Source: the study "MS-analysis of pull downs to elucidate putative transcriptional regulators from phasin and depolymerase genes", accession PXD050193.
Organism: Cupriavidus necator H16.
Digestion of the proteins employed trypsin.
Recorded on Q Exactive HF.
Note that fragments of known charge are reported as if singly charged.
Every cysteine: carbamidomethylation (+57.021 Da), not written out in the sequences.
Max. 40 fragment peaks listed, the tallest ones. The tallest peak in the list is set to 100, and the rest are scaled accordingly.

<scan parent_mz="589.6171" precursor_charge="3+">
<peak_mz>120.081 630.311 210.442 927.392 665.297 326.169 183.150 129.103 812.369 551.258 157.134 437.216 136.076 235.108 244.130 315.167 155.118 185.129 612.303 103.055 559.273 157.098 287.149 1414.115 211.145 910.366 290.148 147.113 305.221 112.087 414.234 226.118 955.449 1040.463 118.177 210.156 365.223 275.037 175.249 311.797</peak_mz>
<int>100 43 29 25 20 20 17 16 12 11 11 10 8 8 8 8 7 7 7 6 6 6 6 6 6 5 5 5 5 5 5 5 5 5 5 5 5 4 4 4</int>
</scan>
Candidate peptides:
1. KDVSEAPLDFNNFRD [99%]
Chemical formula: C77H115N21O27
Theoretical neutral mass: 1765.8271 Da
Error: +1.3 ppm
From protein: Nucleotide-binding protein H16_A3060 (H16_A3060, Q0K786)
Location: 147-161
Stretches of unproven order: K1-D2, V3-E5, R14-D15
Fragment assignments: 112.087: Imm-R-NH3, 120.081: Imm-F, 183.150: PL-CO internal, 211.145: PL internal, 226.118: b2-H2O, 244.130: b2, 290.148: y2, 326.169: b3-NH3, 437.216: y3, 551.258: y4, 559.273: b5, 612.303: b6-H2O, 630.311: b6, 665.297: y5, 812.369: y6, 910.366: y7-NH3, 927.392: y7, 1040.463: y8